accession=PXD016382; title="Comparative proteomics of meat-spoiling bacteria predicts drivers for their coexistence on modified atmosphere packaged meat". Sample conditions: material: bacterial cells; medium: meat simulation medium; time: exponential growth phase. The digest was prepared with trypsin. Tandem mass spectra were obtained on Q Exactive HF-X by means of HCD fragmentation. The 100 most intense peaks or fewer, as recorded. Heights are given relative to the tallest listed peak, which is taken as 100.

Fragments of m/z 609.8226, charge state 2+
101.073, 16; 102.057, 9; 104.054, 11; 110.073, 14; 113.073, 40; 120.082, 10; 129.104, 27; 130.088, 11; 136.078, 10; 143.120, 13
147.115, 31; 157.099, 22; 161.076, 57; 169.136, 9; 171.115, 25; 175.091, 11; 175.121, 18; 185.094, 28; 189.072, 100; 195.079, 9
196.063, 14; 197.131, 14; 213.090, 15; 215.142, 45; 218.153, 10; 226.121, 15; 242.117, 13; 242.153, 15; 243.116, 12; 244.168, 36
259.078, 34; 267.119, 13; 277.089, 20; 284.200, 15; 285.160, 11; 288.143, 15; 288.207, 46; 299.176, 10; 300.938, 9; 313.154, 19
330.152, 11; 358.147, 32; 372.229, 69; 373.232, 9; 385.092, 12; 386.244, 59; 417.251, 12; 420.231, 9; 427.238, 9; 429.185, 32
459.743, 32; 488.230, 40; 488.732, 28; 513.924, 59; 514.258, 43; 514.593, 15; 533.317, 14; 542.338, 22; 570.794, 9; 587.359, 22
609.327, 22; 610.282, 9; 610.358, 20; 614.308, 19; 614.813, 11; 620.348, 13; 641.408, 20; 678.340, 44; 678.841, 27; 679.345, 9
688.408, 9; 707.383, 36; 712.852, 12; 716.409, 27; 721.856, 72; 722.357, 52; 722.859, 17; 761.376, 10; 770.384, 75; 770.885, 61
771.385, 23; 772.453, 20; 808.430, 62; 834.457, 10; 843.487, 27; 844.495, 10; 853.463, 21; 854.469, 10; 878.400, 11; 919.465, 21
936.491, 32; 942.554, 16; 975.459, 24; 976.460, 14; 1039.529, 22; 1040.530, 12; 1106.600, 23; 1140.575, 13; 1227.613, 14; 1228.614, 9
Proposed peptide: EM[Oxidation]VAMVGLPQK
Estimated confidence: very high, 99%
Modifications: oxidation on M2 | Formula: C52H91N13O16S2 | Calculated mass: 1217.6148 Da | Error: +13.0 ppm | Backbone bonds with an ion: 7 of 10 | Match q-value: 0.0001 | Order not shown by the fragments: E1-M2, G7-L8, P9-Q10
Labelled peaks: 147.12: y(1) | 372.23: y(3) | 542.34: y(5) | 641.41: y(6) | 772.45: y(7) | 843.49: y(8) | 942.55: y(9) | 277.09: b(2) | 129.10: y(1)-H2O | 130.09: y(1)-NH3 | 213.09: b(2)-CH4SO | 259.08: b(2)-H2O | 358.15: b(3)-H2O | 429.19: b(4)-H2O | 102.06: a(1) | 101.07: immonium Q | 104.05: immonium M | 373.23: y(3) isotope | 844.50: y(8) isotope
Likely interfering peptide: GMVPSGASTGEHEAVELR, charge 3, m/z 609.64; its peaks: 175.12: y(1) | 189.07: b(2) | 288.14: b(3) | 288.21: y(2) | 417.25: y(3) | 587.36: y(5) | 716.41: y(6) | 853.46: y(7) | 1039.53: y(9) | 1140.58: y(10) | 1227.61: y(11)